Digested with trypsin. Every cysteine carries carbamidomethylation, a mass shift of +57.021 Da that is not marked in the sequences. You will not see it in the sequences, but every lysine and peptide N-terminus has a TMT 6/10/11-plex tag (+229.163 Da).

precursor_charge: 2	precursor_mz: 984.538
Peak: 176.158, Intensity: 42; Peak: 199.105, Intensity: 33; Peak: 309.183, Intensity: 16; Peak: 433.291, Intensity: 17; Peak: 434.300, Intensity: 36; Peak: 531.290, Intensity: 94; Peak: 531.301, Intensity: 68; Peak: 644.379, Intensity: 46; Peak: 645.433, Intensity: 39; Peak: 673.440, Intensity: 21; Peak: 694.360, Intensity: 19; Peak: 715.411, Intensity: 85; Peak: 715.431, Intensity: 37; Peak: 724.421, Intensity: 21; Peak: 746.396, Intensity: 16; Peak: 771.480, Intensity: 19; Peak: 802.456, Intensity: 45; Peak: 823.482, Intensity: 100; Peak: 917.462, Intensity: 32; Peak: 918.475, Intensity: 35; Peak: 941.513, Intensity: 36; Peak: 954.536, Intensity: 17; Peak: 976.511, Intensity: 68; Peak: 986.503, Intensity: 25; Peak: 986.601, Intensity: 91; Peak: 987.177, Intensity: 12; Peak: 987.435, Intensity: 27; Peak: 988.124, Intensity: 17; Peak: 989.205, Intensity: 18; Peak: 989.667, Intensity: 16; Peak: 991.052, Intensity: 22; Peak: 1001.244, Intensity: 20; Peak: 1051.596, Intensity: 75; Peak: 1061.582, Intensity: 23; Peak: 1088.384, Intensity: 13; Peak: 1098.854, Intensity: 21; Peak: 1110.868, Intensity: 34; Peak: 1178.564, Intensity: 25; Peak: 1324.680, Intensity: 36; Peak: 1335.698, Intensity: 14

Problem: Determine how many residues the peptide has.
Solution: The peptide is 14 residues long.

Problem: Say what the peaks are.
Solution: y2 (433.29) | y4 (724.42) | y5 (823.48) | y7 (1051.60) | y10 (1324.68) | b3 (531.30) | b4 (644.38) | b5 (715.41) | b6 (802.46) | b7 (917.46)

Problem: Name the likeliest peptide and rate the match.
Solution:
1. VSDLASDVEVYQGK, probability 99%